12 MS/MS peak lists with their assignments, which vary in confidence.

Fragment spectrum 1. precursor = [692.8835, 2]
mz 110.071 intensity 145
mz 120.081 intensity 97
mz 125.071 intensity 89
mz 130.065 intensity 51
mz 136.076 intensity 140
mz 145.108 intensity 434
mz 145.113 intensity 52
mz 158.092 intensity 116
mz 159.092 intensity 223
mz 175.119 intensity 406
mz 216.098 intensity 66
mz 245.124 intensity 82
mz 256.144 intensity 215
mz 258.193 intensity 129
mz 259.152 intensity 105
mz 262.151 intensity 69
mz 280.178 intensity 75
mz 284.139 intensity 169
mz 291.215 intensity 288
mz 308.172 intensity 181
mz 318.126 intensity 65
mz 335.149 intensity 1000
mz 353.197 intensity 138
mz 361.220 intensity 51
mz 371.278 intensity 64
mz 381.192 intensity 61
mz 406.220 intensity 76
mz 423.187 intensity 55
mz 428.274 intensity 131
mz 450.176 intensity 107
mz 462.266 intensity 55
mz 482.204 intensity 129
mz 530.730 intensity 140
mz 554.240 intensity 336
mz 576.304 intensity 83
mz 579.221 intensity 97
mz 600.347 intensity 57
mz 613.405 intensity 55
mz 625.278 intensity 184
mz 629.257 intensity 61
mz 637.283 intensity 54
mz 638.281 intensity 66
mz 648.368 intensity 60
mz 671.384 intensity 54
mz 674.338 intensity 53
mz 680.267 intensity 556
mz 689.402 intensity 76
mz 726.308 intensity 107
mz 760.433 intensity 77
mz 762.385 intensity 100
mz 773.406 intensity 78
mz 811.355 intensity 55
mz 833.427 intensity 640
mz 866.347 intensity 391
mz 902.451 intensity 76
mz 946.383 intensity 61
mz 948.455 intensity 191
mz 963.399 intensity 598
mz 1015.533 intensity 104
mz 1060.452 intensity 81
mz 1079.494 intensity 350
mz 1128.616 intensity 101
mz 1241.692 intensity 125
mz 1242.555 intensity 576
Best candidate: [+144.1021]-NFIQYFHK[+144.1021] (0.55); else [+144.1021]-ILAHLSRDC[+57.0215]R (0.15); else anything else (0.30)
More than one peptide fits the precursor and some of the fragments.
Explained peaks under the best match:
m/z 110.071: Imm-H
m/z 120.081: Imm-F
m/z 136.076: Imm-Y
m/z 145.108: whole tag
m/z 259.152: b1
m/z 291.215: y1
m/z 406.220: b2
m/z 428.274: y2

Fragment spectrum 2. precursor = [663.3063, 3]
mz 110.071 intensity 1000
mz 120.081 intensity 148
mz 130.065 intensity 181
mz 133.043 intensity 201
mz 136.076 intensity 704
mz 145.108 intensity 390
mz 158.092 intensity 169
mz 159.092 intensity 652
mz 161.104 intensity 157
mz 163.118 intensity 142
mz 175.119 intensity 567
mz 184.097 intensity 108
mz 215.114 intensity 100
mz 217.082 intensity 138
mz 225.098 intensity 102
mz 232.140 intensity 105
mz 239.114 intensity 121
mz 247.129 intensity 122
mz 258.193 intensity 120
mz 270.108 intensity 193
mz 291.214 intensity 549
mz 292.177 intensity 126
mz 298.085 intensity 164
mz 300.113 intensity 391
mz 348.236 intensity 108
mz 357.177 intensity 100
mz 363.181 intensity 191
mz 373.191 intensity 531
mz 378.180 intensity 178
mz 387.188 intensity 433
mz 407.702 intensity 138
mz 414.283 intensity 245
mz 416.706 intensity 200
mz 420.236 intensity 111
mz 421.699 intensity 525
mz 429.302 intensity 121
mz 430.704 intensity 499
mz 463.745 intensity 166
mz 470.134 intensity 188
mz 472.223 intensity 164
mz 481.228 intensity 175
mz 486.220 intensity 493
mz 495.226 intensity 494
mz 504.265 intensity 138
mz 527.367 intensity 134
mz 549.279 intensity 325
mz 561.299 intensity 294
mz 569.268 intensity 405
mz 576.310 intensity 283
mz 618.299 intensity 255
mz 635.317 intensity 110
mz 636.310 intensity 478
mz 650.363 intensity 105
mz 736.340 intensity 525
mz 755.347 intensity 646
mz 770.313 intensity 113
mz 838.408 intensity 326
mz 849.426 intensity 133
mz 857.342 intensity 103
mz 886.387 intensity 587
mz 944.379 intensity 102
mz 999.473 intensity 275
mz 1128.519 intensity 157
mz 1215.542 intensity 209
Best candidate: [+144.1021]-FQESHSEIMWSSYGR (0.99)
Explained peaks:
m/z 110.071: Imm-H
m/z 120.081: Imm-F
m/z 136.076: Imm-Y
m/z 145.108: whole tag
m/z 158.092: y1-NH3
m/z 159.092: Imm-W
m/z 175.119: y1
m/z 215.114: y2-NH3
m/z 217.082: internal ES
m/z 225.098: internal SH
m/z 232.140: y2
m/z 292.177: b1
m/z 378.180: y6²⁺
m/z 387.188: b5²⁺
m/z 420.236: b2
m/z 421.699: b6-H2O²⁺
m/z 430.704: b6²⁺
m/z 486.220: b7-H2O²⁺
m/z 495.226: b7²⁺
m/z 549.279: b3
m/z 569.268: y5
m/z 618.299: b4-H2O
m/z 636.310: b4
m/z 755.347: y6
m/z 886.387: y7
m/z 999.473: y8
m/z 1128.519: y9
m/z 1215.542: y10

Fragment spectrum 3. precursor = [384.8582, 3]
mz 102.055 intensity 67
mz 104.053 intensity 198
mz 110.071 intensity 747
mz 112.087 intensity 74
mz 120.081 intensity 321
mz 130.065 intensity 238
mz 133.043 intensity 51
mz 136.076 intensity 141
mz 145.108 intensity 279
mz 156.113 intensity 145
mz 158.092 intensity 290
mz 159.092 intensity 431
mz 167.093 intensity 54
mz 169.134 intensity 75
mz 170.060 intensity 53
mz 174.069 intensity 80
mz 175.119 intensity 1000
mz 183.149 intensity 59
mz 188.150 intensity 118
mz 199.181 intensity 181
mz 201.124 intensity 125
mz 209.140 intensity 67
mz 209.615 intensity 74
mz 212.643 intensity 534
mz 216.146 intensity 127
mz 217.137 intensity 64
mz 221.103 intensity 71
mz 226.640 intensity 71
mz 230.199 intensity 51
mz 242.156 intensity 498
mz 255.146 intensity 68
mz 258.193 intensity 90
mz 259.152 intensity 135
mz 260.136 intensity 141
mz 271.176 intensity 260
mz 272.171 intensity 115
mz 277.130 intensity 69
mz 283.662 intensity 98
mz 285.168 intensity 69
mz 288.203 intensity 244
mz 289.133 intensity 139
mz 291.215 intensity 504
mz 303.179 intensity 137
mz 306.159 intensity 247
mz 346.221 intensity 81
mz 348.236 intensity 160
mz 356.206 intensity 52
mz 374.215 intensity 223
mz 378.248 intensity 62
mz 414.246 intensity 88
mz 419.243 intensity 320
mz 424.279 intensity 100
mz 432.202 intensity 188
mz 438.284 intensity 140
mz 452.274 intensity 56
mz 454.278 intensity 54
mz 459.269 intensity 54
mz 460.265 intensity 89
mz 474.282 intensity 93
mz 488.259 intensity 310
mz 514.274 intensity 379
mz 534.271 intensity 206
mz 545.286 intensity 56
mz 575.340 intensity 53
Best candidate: [+144.1021]-ASANMDLMR (0.99)
Explained peaks:
m/z 104.053: Imm-M
m/z 112.087: Imm-R-NH3
m/z 145.108: whole tag
m/z 158.092: y1-NH3
m/z 175.119: y1
m/z 188.150: a1
m/z 216.146: b1
m/z 285.168: b2-H2O
m/z 289.133: y2-NH3
m/z 303.179: b2
m/z 306.159: y2
m/z 346.221: a3
m/z 356.206: b3-H2O
m/z 374.215: b3
m/z 419.243: y3
m/z 460.265: a4
m/z 488.259: b4
m/z 534.271: y4

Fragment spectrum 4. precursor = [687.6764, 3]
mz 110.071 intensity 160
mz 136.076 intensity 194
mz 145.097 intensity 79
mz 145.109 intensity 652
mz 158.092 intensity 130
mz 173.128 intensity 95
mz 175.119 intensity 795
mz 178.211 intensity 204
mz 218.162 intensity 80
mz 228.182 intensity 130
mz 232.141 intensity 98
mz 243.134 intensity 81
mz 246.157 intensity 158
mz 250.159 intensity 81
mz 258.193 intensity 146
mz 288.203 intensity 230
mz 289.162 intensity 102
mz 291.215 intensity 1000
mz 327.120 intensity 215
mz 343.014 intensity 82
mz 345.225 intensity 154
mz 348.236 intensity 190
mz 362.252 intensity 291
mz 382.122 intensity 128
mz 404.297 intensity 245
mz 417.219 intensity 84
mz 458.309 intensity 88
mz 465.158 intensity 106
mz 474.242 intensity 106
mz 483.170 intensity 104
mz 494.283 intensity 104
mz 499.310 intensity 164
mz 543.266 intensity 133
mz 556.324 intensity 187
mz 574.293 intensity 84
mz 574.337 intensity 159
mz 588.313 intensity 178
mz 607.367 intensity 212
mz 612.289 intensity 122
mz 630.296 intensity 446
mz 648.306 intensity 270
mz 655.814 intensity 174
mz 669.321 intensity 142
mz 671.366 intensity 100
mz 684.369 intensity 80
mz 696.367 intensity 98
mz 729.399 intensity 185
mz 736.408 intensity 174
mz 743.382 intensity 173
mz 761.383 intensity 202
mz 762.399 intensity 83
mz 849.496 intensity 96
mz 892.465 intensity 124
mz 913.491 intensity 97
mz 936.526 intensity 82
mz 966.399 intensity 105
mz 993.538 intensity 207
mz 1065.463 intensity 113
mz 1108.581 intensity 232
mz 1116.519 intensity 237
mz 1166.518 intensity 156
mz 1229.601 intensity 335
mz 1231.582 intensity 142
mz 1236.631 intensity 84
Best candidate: [+144.1021]-SQGGSSLQDGSLELM[+15.9949]VHR (0.90)
Explained peaks:
m/z 110.071: Imm-H
m/z 145.109: whole tag
m/z 158.092: y1-NH3
m/z 175.119: y1
m/z 232.141: b1
m/z 417.219: b3
m/z 474.242: b4
m/z 494.283: y4-CH4SO
m/z 543.266: b5-H2O
m/z 607.367: y5-CH4SO
m/z 630.296: b6-H2O
m/z 648.306: b6
m/z 671.366: y5
m/z 736.408: y6-CH4SO
m/z 743.382: b7-H2O
m/z 761.383: b7
m/z 849.496: y7-CH4SO
m/z 913.491: y7
m/z 936.526: y8-CH4SO
m/z 1236.631: y11-CH4SO

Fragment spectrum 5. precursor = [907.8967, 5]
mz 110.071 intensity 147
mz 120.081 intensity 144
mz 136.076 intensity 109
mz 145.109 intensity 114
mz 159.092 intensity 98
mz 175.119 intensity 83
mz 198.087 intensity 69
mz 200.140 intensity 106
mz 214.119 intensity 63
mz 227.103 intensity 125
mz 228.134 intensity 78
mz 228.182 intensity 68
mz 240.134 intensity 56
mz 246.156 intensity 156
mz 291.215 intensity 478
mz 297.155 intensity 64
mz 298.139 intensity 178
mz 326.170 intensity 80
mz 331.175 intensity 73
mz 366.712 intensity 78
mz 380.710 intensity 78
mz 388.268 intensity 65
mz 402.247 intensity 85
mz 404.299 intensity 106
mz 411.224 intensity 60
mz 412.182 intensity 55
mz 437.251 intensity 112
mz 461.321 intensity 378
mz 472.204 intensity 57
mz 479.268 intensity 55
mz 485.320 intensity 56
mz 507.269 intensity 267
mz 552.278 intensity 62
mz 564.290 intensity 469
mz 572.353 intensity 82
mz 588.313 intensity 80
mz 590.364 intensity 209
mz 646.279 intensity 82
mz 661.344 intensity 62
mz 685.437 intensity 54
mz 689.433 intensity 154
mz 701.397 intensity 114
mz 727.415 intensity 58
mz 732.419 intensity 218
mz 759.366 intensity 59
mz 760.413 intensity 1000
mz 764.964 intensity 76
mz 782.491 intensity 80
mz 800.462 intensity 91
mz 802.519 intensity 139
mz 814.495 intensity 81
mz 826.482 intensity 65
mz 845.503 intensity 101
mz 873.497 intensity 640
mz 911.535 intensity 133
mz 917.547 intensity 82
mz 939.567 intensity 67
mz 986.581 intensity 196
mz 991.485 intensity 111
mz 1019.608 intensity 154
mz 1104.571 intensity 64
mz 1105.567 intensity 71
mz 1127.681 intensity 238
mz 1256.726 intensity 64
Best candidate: [+144.1021]-SFQGPVLIGSAQGGVNIEDVAAENPEAIVK[+144.1021]EPIDIVEGIK[+144.1021] (0.90)
Explained peaks:
m/z 120.081: Imm-F
m/z 145.109: whole tag
m/z 200.140: internal NI-CO
m/z 214.119: internal VN
m/z 227.103: internal PE
m/z 228.134: internal NI
m/z 291.215: y1
m/z 298.139: internal PEA
m/z 326.170: internal PID
m/z 402.247: internal K[+144.1021]E
m/z 404.299: y2
m/z 411.224: internal PEAI
m/z 412.182: internal AENP
m/z 461.321: y3
m/z 472.204: internal NIED
m/z 507.269: b3
m/z 564.290: b4
m/z 572.353: y4-H2O
m/z 590.364: y4
m/z 661.344: b5
m/z 689.433: y5
m/z 732.419: a6
m/z 760.413: b6
m/z 764.964: y11²⁺
m/z 782.491: internal PEAIVK[+144.1021]
m/z 802.519: y6
m/z 814.495: y12²⁺
m/z 845.503: a7
m/z 873.497: b7
m/z 917.547: y7
m/z 986.581: b8
m/z 1019.608: y16²⁺
m/z 1127.681: y9
m/z 1256.726: y10

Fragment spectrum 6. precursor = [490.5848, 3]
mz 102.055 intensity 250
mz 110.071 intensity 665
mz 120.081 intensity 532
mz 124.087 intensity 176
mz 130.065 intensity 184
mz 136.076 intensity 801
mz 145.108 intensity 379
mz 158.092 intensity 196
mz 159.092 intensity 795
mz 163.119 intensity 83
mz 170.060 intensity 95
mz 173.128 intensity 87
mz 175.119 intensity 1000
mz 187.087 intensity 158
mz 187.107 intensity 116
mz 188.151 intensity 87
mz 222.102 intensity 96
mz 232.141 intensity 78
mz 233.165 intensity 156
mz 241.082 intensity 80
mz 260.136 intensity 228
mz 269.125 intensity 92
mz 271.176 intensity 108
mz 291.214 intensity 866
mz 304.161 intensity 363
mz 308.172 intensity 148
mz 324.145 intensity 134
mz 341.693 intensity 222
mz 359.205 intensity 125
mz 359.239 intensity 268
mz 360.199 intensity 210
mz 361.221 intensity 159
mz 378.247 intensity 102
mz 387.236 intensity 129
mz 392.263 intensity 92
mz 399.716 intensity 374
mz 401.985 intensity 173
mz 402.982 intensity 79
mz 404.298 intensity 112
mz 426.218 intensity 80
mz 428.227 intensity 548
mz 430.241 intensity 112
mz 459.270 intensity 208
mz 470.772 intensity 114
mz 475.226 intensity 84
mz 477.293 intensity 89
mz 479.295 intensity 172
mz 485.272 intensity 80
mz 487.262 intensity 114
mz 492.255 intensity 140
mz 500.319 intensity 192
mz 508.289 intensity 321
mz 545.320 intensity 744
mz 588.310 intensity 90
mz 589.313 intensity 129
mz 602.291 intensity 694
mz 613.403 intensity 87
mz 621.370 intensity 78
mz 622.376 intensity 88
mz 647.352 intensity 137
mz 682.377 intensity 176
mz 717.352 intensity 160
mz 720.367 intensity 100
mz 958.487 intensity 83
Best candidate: [+144.1021]-DVAGDWHWALR (0.99)
Explained peaks:
m/z 110.071: Imm-H
m/z 145.108: whole tag
m/z 158.092: y1-NH3
m/z 159.092: Imm-W
m/z 175.119: y1
m/z 232.141: a1
m/z 260.136: b1
m/z 271.176: y2-NH3
m/z 341.693: y5²⁺
m/z 359.205: b2
m/z 359.239: y3
m/z 426.218: y6-NH3²⁺
m/z 430.241: b3
m/z 459.270: a4
m/z 487.262: b4
m/z 545.320: y4
m/z 602.291: b5
m/z 682.377: y5

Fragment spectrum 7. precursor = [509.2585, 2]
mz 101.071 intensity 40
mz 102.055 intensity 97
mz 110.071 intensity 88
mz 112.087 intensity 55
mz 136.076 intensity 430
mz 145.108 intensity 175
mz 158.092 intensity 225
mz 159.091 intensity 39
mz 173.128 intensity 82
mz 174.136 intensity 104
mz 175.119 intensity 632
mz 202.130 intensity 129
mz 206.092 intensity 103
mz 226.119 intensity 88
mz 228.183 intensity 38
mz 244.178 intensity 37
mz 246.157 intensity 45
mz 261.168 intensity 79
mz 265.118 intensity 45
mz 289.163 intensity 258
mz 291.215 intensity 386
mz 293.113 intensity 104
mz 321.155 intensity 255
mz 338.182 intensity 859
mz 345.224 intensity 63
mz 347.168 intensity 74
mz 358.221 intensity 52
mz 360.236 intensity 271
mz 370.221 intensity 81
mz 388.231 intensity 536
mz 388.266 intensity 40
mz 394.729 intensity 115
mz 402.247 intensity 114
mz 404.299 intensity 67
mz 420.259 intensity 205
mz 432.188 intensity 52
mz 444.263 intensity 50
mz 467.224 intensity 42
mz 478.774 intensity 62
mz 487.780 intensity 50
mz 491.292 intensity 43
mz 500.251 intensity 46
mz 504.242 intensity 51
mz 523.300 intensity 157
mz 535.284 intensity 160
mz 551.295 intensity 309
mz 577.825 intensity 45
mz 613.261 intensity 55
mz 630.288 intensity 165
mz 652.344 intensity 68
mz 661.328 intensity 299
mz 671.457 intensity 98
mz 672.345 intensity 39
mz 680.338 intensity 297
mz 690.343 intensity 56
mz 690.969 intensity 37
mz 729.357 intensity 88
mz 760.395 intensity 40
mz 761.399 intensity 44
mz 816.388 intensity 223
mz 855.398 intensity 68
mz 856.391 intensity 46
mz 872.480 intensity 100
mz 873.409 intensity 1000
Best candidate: [+144.1021]-GSVYEYR (0.99)
Explained peaks:
m/z 102.055: Imm-E
m/z 112.087: Imm-R-NH3
m/z 136.076: Imm-Y
m/z 145.108: whole tag
m/z 158.092: y1-NH3
m/z 174.136: a1
m/z 175.119: y1
m/z 202.130: b1
m/z 261.168: a2
m/z 265.118: internal YE-CO
m/z 289.163: b2
m/z 293.113: internal YE
m/z 321.155: y2-NH3
m/z 338.182: y2
m/z 360.236: a3
m/z 370.221: b3-H2O
m/z 388.231: b3
m/z 467.224: y3
m/z 500.251: prec-H2O²⁺
m/z 523.300: a4
m/z 551.295: b4
m/z 613.261: y4-NH3
m/z 630.288: y4
m/z 652.344: a5
m/z 680.338: b5
m/z 729.357: y5
m/z 816.388: y6

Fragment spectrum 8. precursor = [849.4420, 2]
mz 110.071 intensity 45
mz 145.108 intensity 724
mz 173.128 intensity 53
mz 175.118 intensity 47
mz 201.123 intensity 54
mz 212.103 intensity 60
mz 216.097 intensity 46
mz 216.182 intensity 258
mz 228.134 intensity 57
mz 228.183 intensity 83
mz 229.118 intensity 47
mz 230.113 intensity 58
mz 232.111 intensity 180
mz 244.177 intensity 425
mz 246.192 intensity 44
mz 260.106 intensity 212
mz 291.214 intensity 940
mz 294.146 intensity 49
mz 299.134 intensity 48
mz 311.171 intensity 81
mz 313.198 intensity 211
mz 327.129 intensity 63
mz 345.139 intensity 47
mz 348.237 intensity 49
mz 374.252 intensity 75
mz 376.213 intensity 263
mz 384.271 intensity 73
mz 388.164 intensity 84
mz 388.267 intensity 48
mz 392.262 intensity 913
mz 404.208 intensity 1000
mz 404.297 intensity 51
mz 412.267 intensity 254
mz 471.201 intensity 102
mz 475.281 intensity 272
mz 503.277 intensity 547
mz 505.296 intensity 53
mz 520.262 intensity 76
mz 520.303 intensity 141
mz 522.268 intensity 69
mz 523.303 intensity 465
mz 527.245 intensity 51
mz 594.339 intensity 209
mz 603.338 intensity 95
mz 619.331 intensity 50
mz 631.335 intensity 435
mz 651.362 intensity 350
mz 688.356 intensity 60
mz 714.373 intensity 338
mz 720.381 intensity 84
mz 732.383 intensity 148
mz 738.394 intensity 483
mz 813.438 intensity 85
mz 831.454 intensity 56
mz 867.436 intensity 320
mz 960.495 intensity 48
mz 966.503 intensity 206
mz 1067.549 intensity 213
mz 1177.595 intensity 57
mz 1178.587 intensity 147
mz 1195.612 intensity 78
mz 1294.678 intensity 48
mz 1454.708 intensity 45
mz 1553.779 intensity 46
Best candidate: [+144.1021]-VC[+57.0215]VQTVESGAMTK[+144.1021] (0.99)
Explained peaks:
m/z 145.108: whole tag
m/z 173.128: internal TV-CO
m/z 201.123: internal TV
m/z 212.103: internal QT-H2O
m/z 216.097: internal SGA
m/z 216.182: a1
m/z 228.134: internal VQ
m/z 229.118: internal VE
m/z 230.113: internal QT
m/z 232.111: internal C[+57.0215]V-CO
m/z 244.177: b1
m/z 260.106: internal C[+57.0215]V
m/z 291.214: y1
m/z 345.139: internal ESGA
m/z 374.252: y2-H2O
m/z 376.213: a2
m/z 388.164: internal C[+57.0215]VQ
m/z 392.262: y2
m/z 404.208: b2
m/z 475.281: a3
m/z 503.277: b3
m/z 505.296: y3-H2O
m/z 523.303: y3
m/z 594.339: y4
m/z 603.338: a4
m/z 631.335: b4
m/z 651.362: y5
m/z 714.373: b5-H2O
m/z 720.381: y6-H2O
m/z 732.383: b5
m/z 738.394: y6
m/z 813.438: b6-H2O
m/z 831.454: b6
m/z 867.436: y7
m/z 960.495: b7
m/z 966.503: y8
m/z 1067.549: y9
m/z 1177.595: y10-H2O
m/z 1178.587: y10-NH3
m/z 1195.612: y10
m/z 1294.678: y11
m/z 1454.708: y12

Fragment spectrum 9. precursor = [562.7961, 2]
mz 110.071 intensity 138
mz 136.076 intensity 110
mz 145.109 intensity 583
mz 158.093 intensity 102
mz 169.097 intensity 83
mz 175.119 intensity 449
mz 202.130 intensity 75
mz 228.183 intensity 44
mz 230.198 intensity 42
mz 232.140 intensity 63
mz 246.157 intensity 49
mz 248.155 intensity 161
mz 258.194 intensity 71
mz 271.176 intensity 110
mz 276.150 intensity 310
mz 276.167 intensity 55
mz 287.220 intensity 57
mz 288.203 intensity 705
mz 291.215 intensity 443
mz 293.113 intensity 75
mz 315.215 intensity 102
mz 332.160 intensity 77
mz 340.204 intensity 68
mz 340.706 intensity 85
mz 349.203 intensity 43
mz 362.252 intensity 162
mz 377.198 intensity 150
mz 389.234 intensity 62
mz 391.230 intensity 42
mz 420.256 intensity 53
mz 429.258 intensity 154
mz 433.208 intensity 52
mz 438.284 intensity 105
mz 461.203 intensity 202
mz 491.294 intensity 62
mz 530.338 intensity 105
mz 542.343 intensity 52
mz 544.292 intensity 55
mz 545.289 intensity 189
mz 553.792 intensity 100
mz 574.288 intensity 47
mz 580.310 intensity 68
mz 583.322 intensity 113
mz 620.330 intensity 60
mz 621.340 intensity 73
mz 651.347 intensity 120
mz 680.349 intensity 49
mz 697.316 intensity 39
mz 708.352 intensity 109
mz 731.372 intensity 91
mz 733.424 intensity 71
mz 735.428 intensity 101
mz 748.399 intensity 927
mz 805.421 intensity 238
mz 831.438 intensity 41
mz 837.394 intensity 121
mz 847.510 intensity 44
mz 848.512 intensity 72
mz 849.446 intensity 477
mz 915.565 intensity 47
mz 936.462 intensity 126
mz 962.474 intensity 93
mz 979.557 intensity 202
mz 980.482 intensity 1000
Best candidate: [+144.1021]-MTPAYEIR (0.99)
Explained peaks:
m/z 136.076: Imm-Y
m/z 145.109: whole tag
m/z 158.093: y1-NH3
m/z 169.097: internal PA
m/z 175.119: y1
m/z 248.155: a1
m/z 271.176: y2-NH3
m/z 276.150: b1
m/z 288.203: y2
m/z 293.113: internal YE
m/z 332.160: internal PAY
m/z 349.203: a2
m/z 377.198: b2
m/z 433.208: internal TPAY
m/z 461.203: internal PAYE
m/z 545.289: b4
m/z 553.792: prec-H2O²⁺
m/z 574.288: internal PAYEI
m/z 580.310: y4
m/z 651.347: y5
m/z 708.352: b5
m/z 731.372: y6-NH3
m/z 748.399: y6
m/z 831.438: y7-H2O
m/z 837.394: b6
m/z 849.446: y7

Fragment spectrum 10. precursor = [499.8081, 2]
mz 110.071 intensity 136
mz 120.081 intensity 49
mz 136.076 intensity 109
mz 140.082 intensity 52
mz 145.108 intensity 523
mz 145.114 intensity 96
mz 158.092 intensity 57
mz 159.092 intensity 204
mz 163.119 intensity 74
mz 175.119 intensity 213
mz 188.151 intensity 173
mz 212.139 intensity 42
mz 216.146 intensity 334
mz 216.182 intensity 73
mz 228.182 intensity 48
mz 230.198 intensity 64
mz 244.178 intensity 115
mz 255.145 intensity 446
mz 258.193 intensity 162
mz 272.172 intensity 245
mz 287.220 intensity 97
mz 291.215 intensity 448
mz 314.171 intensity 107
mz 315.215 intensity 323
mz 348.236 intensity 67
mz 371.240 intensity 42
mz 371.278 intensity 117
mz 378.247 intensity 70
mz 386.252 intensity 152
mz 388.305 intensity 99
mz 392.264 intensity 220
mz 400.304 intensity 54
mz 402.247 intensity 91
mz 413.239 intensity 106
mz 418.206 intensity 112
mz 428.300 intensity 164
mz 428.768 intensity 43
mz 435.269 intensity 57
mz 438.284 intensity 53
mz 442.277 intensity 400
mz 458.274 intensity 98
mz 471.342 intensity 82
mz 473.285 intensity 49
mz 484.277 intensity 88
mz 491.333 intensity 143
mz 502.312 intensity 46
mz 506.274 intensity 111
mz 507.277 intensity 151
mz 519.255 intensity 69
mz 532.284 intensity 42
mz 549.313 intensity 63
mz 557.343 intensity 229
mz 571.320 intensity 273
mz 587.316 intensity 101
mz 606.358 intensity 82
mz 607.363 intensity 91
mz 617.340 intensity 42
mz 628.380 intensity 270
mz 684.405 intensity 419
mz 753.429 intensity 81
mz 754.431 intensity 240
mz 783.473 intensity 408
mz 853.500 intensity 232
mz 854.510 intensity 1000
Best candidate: [+144.1021]-AVLEAVPR (0.99)
Explained peaks:
m/z 145.108: whole tag
m/z 158.092: y1-NH3
m/z 175.119: y1
m/z 188.151: a1
m/z 216.146: b1
m/z 255.145: y2-NH3
m/z 272.172: y2
m/z 287.220: a2
m/z 314.171: internal LEA
m/z 315.215: b2
m/z 371.240: y3
m/z 400.304: a3
m/z 413.239: internal VLEA
m/z 428.300: b3
m/z 442.277: y4
m/z 557.343: b4
m/z 571.320: y5
m/z 628.380: b5
m/z 684.405: y6
m/z 783.473: y7

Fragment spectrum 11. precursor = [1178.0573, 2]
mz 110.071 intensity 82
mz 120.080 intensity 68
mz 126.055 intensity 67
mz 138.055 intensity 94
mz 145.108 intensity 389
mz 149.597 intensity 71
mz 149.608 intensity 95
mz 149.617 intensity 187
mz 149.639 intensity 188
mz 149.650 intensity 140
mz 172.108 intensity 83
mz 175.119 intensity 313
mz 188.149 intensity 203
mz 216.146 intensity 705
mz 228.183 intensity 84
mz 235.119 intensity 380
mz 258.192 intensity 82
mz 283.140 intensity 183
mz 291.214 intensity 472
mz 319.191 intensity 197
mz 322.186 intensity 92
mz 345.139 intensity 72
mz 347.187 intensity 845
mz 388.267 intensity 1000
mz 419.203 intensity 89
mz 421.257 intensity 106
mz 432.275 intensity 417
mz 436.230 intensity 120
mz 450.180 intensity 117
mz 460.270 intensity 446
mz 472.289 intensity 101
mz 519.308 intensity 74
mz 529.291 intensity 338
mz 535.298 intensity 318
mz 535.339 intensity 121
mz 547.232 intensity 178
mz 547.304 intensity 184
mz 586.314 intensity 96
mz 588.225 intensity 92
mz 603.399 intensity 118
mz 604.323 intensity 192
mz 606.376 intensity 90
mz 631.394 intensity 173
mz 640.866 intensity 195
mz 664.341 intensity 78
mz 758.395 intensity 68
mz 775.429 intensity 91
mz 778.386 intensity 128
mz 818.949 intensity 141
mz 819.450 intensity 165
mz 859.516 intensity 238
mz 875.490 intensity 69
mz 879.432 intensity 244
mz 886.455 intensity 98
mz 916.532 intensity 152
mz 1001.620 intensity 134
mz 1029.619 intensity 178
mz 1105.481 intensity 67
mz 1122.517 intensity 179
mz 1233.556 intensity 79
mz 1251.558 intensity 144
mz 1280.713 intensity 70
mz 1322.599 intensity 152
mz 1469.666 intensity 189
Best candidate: [+144.1021]-AMLSGPGQFAENETNEVNFR (0.99)
Explained peaks:
m/z 120.080: Imm-F
m/z 145.108: whole tag
m/z 175.119: y1
m/z 188.149: a1
m/z 216.146: b1
m/z 283.140: internal PGQ
m/z 319.191: a2
m/z 322.186: y2
m/z 345.139: internal NET
m/z 347.187: b2
m/z 419.203: y3-NH3
m/z 432.275: a3
m/z 436.230: y3
m/z 460.270: b3
m/z 519.308: a4
m/z 529.291: b4-H2O
m/z 535.298: y4
m/z 547.304: b4
m/z 586.314: b5-H2O
m/z 604.323: b5
m/z 664.341: y5
m/z 758.395: b7
m/z 778.386: y6
m/z 879.432: y7
m/z 886.455: b8
m/z 1105.481: y9-NH3
m/z 1122.517: y9
m/z 1233.556: y10-H2O
m/z 1251.558: y10
m/z 1322.599: y11
m/z 1469.666: y12

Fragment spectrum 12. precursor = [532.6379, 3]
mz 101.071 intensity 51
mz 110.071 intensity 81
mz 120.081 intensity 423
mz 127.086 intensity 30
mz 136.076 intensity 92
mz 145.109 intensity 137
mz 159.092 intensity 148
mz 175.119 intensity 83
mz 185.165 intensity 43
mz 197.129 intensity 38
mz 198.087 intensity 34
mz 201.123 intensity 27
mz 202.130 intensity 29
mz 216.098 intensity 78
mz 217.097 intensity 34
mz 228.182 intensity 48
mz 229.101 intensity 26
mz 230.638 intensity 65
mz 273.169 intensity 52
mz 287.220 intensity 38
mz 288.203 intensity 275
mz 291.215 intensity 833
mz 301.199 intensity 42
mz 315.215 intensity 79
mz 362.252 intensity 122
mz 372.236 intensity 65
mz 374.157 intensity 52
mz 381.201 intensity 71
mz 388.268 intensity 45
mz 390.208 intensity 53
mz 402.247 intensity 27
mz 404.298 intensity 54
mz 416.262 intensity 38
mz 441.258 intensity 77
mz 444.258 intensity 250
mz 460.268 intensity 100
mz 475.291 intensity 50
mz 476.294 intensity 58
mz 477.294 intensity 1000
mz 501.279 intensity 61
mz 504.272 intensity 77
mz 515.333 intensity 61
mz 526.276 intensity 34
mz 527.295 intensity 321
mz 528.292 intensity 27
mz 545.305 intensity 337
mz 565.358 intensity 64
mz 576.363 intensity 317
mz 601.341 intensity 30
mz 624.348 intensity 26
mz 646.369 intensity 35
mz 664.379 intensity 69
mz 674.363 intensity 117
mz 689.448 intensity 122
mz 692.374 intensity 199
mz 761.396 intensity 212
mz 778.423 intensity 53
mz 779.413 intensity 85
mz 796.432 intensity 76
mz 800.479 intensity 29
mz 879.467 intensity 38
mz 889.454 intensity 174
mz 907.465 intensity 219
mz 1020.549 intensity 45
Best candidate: [+144.1021]-GLETFSQLVWK[+144.1021] (0.99)
Explained peaks:
m/z 101.071: Imm-Q
m/z 120.081: Imm-F
m/z 145.109: whole tag
m/z 159.092: Imm-W
m/z 198.087: internal SQ-H2O
m/z 202.130: b1
m/z 216.098: internal SQ
m/z 230.638: y2-NH3²⁺
m/z 287.220: a2
m/z 291.215: y1
m/z 315.215: b2
m/z 416.262: a3
m/z 444.258: b3
m/z 460.268: y2-NH3
m/z 477.294: y2
m/z 527.295: b4-H2O
m/z 545.305: b4
m/z 576.363: y3
m/z 664.379: a5
m/z 674.363: b5-H2O
m/z 689.448: y4
m/z 692.374: b5
m/z 761.396: b6-H2O
m/z 779.413: b6
m/z 800.479: y5-NH3
m/z 879.467: a7
m/z 889.454: b7-H2O
m/z 907.465: b7
m/z 1020.549: b8

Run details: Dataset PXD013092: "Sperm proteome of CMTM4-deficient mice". The sample comes from Mus musculus. Conditions of this sample: material: sperm; itraq mix: Cmtm4 knockout and wild type. For digestion, trypsin was used. The instrument in this experiment was Q Exactive.